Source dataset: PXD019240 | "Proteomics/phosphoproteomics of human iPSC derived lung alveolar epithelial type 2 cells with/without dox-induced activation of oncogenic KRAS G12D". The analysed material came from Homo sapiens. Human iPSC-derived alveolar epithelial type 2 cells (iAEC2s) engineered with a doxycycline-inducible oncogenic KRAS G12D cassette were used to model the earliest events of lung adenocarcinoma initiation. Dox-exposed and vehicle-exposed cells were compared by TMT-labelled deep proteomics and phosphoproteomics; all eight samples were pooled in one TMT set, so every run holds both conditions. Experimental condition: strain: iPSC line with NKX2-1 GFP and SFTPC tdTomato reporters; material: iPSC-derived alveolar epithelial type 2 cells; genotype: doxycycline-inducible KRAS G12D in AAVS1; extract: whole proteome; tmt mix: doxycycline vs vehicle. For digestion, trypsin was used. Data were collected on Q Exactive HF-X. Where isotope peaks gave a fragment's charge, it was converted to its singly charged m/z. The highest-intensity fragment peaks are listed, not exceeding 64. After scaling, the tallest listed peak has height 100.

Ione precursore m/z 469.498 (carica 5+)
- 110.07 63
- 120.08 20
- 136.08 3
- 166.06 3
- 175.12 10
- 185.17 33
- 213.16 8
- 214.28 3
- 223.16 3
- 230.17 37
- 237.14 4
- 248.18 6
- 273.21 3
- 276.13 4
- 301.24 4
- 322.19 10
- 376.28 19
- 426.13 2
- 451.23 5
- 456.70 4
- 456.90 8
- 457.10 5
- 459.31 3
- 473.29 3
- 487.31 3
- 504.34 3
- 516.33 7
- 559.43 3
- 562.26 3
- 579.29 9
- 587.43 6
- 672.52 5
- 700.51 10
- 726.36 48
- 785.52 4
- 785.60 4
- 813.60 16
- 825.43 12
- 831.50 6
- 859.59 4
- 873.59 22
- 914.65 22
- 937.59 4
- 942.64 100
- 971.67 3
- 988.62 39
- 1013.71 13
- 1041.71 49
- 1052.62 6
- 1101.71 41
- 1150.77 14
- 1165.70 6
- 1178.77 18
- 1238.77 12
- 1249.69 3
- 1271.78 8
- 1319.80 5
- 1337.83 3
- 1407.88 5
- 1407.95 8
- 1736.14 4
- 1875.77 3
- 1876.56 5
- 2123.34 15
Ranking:
* (tmt)-K(tmt)ILEVHIDK(tmt)GM(ox)K(tmt), probability 98%
Molecular formula: C95[13C]16H191N21[15N]4O26S
Monoisotopic mass: 2342.4531 Da
Intensity explained: 66%
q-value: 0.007
From protein: DnaJ homolog subfamily A member 1 (DNAJA1, P31689)
Taxon: Homo sapiens
Residues the ladder does not order: K9-M11
Annotation: 110.07: imm(H) | 230.17: intact tag | 376.28: y1 | 456.70: prec-CH4SO^5+ | 456.90: prec-CH4SO^5+ isotope | 457.10: prec-CH4SO^5+ 2nd isotope | 459.31: y2-CH4SO | 516.33: y3-CH4SO | 559.43: a1 | 587.43: b1 | 672.52: a2 | 700.51: b2 | 785.60: a3 | 813.60: b3 | 873.59: y4-CH4SO | 914.65: a4 | 937.59: y4 | 942.64: b4 | 988.62: y5-CH4SO | 1013.71: a5 | 1041.71: b5 | 1052.62: y5 | 1101.71: y6-CH4SO | 1150.77: a6 | 1165.70: y6 | 1178.77: b6 | 1238.77: y7-CH4SO | 1337.83: y8-CH4SO